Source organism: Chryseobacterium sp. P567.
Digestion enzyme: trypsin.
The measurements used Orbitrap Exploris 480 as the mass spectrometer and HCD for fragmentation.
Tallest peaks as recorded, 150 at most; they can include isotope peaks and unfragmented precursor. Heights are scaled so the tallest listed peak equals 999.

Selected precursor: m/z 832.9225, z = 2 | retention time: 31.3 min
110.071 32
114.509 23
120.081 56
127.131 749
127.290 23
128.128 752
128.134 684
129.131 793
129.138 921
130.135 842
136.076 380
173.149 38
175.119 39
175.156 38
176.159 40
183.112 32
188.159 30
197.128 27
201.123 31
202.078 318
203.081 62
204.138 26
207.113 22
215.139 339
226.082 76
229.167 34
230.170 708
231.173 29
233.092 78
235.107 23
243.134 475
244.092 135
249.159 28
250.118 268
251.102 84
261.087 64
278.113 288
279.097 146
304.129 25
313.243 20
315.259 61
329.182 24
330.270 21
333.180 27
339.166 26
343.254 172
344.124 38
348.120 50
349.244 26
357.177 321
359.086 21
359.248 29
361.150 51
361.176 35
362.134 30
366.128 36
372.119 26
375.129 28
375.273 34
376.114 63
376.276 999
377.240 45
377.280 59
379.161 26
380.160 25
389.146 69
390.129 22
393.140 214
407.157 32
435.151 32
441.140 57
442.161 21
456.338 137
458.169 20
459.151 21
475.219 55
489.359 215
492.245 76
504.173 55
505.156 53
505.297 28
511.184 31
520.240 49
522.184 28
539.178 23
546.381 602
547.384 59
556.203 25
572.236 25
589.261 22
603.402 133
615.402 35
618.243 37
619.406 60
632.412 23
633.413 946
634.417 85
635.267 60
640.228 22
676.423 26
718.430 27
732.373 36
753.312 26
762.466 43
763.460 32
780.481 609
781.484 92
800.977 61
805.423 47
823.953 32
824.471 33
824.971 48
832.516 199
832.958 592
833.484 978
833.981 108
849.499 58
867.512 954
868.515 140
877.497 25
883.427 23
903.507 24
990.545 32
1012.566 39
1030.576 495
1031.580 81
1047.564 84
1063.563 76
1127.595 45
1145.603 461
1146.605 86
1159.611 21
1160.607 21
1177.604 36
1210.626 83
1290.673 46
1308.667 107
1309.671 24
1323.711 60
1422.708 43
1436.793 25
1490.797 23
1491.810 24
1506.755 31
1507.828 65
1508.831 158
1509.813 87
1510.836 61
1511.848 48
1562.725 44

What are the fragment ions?
376.276: y1; 867.512: y6; 633.413: y4; 129.138: reporter; 130.135: reporter; 129.131: reporter; 128.128: reporter; 127.131: reporter; 230.170: tag ion; 128.134: reporter; 780.481: y5; 546.381: y3; 1030.576: y7; 243.134: b2; 1145.603: y8; 136.076: imm. Y; 215.139: a2; 357.177: b3; 278.113: NY internal; 250.118: NY-CO internal; 489.359: y2; 393.140: NYD internal; 279.097: YD internal; 868.515: y6 13C; 244.092: EN internal; 1308.667: y9; 781.484: y5 13C; 1146.605: y8 13C; 634.417: y4 13C; 251.102: YS internal; 1031.580: y7 13C; 233.092: YS-H2O internal; 226.082: EN-H2O internal; 492.245: a4; 389.146: ENY-H2O internal; 635.267: b5; 547.384: y3 13C; 377.280: y1 13C; 849.499: y6-H2O; 120.081: imm. F; 348.120: DYS-H2O internal; 520.240: b4; 1127.595: y8-H2O; 762.466: y5-H2O; 1422.708: y10; 1012.566: y7-H2O; 618.243: b5-NH3; 366.128: DYS internal; 615.402: y4-H2O; 407.157: ENY internal; 359.248: y1-NH3; 231.173: tag ion 13C; 522.184: ENYD internal; 379.161: SFSG internal; 339.166: b3-H2O; 556.203: NYDY internal; 329.182: a3; 1309.671: y9 13C; 235.107: SF internal; 207.113: SF-CO internal; 442.161: YDY internal

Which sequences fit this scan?
LENYDYSFSGIK[TMT6plex], confident

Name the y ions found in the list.
y1, y2, y3, y4, y5, y6, y7, y8, y9 and y10.